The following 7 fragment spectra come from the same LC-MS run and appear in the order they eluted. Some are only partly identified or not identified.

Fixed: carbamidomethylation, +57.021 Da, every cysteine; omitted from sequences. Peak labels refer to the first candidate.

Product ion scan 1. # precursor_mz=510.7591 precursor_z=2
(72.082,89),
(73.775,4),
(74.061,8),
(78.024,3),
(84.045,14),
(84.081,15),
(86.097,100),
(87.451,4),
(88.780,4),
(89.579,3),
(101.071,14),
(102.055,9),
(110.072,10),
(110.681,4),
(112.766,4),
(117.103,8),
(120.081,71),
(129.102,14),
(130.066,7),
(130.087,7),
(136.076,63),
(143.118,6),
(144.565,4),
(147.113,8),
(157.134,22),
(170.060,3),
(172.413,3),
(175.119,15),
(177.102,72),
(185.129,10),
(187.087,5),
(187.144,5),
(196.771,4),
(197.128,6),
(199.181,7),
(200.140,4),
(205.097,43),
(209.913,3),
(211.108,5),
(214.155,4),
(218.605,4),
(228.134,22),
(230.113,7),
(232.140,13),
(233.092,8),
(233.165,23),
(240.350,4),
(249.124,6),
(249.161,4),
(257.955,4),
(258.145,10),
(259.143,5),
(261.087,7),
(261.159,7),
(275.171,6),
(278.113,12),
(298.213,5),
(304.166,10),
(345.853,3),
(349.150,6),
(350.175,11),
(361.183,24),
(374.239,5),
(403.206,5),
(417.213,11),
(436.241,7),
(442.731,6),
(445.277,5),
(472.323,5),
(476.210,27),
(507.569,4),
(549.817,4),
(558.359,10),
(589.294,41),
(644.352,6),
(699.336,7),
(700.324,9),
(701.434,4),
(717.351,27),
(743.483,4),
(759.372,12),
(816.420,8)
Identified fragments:
175.119	y1 +R
232.140	y2 +G
361.183	y3 +E
476.210	y4 +D
589.294	y5 +L
717.351	y6 +Q
816.420	y7 +V
205.097	b2 +GF
304.166	b3 +V
699.336	y6-H2O
700.324	y6-NH3
350.175	y6-H2O(2+)
187.087	b2-H2O
177.102	a2
200.140	int VQ-CO
228.134	int VQ
72.082	immonium V
84.045	immonium E-H2O
86.097	immonium L/I
101.071	immonium Q
102.055	immonium E
120.081	immonium F
First choice: GFVQLDEGR (99%)
Mods: none
Elemental formula: C44H69N13O15
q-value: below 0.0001
Observed mass: 1019.504 Da

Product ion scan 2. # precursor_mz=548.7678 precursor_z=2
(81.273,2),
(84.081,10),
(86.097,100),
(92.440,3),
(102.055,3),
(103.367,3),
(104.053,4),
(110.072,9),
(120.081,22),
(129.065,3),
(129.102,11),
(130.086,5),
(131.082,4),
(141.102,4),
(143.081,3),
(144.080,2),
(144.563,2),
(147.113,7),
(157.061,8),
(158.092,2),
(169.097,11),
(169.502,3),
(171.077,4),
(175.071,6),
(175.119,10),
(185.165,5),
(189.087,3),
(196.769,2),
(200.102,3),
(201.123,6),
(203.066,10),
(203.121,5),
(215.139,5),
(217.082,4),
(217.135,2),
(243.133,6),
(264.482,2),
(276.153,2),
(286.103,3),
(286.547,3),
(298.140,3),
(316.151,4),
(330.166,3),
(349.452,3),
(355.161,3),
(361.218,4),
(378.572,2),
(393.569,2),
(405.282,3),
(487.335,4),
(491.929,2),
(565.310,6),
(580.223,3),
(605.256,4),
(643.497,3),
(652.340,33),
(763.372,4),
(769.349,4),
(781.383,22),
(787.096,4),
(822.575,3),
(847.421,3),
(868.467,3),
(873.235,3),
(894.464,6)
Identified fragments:
175.119	y1 +R
361.218	y3 +SV
565.310	y5 +GF
652.340	y6 +S
781.383	y7 +E
894.464	y8 +I
203.066	b2 +SD
316.151	b3 +I
158.092	y1-NH3
763.372	y7-H2O
298.140	b3-H2O
175.071	a2
189.087	int ES-CO
215.139	int IE-CO
217.082	int ES
243.133	int IE
330.166	int IES
86.097	immonium L/I
102.055	immonium E
120.081	immonium F
First choice: SDIESGFSVR (99%)
Mods: none
Elemental formula: C46H73N13O18
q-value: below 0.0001
Observed mass: 1095.521 Da

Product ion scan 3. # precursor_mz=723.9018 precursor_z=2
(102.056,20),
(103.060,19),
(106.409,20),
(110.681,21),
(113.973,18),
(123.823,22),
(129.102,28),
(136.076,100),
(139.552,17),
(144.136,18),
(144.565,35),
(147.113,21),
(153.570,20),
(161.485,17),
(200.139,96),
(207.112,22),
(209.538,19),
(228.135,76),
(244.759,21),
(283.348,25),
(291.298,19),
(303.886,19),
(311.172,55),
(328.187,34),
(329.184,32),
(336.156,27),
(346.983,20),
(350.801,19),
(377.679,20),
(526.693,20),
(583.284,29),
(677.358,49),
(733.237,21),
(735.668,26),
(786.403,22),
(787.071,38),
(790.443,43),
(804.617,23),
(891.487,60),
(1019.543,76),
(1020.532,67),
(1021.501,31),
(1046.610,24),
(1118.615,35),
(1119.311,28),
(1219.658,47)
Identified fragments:
677.358	y7
790.443	y8 +I
891.487	y9 +T
1019.543	y10 +Q
1118.615	y11 +V
1219.658	y12 +T
228.135	b2 +NI
329.184	b3 +T
311.172	b3-H2O
200.139	a2
First choice: NITVQTISGTGSLR (90%)
Mods: none
Elemental formula: C60H107N19O22
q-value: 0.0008
Observed mass: 1445.789 Da

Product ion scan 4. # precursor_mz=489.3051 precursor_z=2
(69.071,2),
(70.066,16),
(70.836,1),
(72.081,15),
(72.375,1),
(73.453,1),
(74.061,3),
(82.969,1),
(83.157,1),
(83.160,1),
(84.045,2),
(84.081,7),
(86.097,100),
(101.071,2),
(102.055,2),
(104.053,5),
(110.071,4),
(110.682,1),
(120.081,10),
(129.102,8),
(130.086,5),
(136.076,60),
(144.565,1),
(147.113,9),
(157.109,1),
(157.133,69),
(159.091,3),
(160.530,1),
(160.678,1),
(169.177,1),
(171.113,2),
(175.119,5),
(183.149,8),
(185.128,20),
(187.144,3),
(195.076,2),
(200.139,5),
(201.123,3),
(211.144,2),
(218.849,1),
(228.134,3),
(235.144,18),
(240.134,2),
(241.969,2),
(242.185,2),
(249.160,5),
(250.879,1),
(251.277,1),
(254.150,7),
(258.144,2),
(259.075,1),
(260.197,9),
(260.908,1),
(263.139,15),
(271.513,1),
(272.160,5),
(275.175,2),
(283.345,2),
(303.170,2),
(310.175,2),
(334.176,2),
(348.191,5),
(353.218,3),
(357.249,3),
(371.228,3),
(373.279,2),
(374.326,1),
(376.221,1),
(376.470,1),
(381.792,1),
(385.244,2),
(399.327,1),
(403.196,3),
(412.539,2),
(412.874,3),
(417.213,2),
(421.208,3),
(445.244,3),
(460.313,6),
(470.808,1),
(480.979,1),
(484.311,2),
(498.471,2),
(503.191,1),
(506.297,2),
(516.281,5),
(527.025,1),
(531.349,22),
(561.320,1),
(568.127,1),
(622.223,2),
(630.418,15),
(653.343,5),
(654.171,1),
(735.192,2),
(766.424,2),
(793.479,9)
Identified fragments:
147.113	y1 +K
260.197	y2 +L
630.418	y6
793.479	y7 +Y
185.128	b2 +IA
348.191	b3 +Y
129.102	y1-H2O
130.086	y1-NH3
242.185	y2-H2O
417.213	b4-H2O
157.133	a2
171.113	int LG
201.123	int SI
371.228	int SILG
84.081	immonium K-NH3
86.097	immonium L/I
136.076	immonium Y
First choice: IAYSILGLK (80%)
Observed mass: 976.596 Da

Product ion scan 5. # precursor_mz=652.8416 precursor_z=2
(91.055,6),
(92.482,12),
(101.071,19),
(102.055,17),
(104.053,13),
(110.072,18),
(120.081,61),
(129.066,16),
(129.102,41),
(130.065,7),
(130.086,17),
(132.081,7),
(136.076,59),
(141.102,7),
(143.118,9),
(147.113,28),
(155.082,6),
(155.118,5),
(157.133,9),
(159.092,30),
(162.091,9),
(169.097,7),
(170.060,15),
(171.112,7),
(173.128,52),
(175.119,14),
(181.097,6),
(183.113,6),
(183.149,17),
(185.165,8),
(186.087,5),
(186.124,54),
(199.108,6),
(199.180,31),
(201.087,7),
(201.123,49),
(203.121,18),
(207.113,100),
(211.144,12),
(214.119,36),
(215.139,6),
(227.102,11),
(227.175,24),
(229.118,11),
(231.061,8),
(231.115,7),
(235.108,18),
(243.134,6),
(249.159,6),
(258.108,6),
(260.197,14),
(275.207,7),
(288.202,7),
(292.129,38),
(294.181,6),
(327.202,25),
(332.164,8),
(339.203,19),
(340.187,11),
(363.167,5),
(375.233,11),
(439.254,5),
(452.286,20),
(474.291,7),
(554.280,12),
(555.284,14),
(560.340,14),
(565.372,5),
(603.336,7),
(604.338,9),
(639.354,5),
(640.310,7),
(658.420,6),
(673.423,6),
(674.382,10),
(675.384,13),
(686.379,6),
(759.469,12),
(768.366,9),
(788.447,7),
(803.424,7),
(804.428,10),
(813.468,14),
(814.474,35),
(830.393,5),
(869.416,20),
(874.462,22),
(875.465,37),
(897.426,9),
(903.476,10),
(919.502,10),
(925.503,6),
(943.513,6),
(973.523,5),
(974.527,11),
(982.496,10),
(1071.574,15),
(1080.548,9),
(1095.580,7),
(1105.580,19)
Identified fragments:
147.113	y1 +K
260.197	y2 +L
474.291	y4 +VD
603.336	y5 +E
813.468	y7 +PL
235.108	b2 +SF
292.129	b3 +G
363.167	b4 +A
129.102	y1-H2O
130.086	y1-NH3
207.113	a2
258.108	int GAE
340.187	int EPL
439.254	int PLEV
554.280	int PLEVD
102.055	immonium E
120.081	immonium F
First choice: SFGAEPLEVDLK (99%)
Mods: none
Elemental formula: C59H93N13O20
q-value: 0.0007
Observed mass: 1303.669 Da

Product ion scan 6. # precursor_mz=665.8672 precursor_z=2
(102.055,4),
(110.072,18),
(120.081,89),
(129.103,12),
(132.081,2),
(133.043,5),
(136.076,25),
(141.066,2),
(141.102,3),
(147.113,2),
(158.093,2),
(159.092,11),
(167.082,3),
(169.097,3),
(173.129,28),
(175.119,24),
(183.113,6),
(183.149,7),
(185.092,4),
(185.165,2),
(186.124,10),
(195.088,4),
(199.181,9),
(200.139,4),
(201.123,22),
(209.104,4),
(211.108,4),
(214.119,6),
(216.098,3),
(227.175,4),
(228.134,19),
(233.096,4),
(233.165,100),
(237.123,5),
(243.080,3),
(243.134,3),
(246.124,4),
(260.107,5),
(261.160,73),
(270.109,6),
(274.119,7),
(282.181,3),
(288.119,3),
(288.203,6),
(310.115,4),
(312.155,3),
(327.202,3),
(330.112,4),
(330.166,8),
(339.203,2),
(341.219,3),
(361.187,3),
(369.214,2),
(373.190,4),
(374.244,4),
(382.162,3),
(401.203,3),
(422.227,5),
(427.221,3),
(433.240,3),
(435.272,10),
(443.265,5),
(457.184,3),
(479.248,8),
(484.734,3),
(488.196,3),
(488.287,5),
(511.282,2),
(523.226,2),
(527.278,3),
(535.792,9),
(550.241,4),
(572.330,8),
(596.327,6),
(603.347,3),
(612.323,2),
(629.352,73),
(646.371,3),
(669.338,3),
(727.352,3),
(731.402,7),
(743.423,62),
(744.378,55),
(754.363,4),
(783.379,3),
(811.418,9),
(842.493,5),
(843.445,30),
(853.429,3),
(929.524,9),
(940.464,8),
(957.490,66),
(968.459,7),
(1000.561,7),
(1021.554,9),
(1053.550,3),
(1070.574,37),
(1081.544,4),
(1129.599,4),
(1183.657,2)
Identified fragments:
175.119	y1 +R
288.203	y2 +L
435.272	y3 +F
572.330	y4 +H
629.352	y5 +G
744.378	y6 +D
843.445	y7 +V
422.227	y7(2+)
957.490	y8 +N
479.248	y8(2+)
1070.574	y9 +I
535.792	y9(2+)
1183.657	y10 +L
261.160	b2 +FL
374.244	b3 +I
488.287	b4 +N
158.093	y1-NH3
612.323	y5-NH3
727.352	y6-NH3
940.464	y8-NH3
1053.550	y9-NH3
527.278	y9-NH3(2+)
233.165	a2
186.124	int NV-CO
195.088	int GH
199.181	int LI-CO
200.139	int IN-CO
214.119	int NV
227.175	int LI
228.134	int IN
310.115	int DGH
327.202	int INV
341.219	int LIN
457.184	int DGHF
110.072	immonium H
120.081	immonium F
First choice: FLINVDGHFLR (99%)
Mods: none
Elemental formula: C63H95N17O15
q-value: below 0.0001
Observed mass: 1329.720 Da

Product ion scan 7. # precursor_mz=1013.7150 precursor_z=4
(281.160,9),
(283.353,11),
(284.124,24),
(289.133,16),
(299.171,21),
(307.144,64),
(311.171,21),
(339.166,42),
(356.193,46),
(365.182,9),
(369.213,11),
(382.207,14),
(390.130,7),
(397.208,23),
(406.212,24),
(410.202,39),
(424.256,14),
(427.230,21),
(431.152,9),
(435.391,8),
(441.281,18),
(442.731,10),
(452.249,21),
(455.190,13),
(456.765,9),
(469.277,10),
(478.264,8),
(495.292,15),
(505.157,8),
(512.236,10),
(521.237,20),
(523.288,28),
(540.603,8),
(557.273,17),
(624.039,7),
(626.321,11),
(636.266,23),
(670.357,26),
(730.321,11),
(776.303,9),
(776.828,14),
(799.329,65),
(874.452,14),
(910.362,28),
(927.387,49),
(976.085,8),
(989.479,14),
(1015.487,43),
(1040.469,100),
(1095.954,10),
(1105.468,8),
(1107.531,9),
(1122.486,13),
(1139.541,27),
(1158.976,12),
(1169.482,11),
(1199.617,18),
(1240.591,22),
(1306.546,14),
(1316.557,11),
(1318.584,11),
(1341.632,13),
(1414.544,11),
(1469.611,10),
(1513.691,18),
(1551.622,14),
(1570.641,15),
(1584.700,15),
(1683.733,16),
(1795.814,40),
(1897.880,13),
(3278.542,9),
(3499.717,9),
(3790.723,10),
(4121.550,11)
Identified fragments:
307.144	y2 +CK
406.212	y3 +V
521.237	y4 +D
636.266	y5 +D
799.329	y6 +Y
927.387	y7 +Q
1040.469	y8 +L
1139.541	y9 +V
1240.591	y10 +T
1341.632	y11 +T
1513.691	y13 +GD
1795.814	y16 +PNA
1318.584	y23(2+)
1122.486	y30(3+)
299.171	b3 +LNA
356.193	b4 +G
469.277	b5 +L
289.133	y2-H2O
910.362	y7-NH3
455.190	y7-H2O(2+)
281.160	b3-H2O
339.166	b4-NH3
452.249	b5-NH3
523.288	b6-NH3
670.357	b7-NH3
441.281	a5
First choice: LNAGLAFPTGCSLNHCAAHYTPNAGDTTVLQYDDVCK (98%)
Mods: only the fixed ones
Elemental formula: C173H263N49O58S3
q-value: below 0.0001
Observed mass: 4050.831 Da

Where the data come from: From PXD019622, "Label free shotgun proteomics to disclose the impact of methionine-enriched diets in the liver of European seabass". Organism of origin: Dicentrarchus labrax. Digestion enzyme: trypsin. Acquisition was done on Q Exactive.